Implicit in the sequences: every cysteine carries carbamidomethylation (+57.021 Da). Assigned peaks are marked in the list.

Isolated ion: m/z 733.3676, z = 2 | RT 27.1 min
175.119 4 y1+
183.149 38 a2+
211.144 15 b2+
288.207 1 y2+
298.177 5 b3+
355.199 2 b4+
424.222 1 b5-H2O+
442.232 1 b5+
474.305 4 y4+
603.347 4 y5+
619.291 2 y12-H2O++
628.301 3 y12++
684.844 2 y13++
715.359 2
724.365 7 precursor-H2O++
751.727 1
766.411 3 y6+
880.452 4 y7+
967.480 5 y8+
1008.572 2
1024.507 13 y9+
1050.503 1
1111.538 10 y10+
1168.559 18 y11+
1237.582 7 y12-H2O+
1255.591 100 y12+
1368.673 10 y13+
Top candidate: PISGSGSNYESVLR - confident
Modifications: none; Chemical formula: C62H100N18O23; Backbone bonds with an ion: 12 of 13; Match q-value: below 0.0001; From protein: Multiple sugar-binding protein (msmE, A0A0D8FU92); Measured neutral mass: 1464.721 Da

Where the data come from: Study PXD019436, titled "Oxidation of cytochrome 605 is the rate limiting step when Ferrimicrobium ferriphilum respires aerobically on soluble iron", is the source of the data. The sample was prepared from Ferrimicrobium acidiphilum DSM 19497. The sample: strain: DSM 19497; material: cells. Cleaved with trypsin. How were the spectra acquired? On Orbitrap Fusion, using HCD.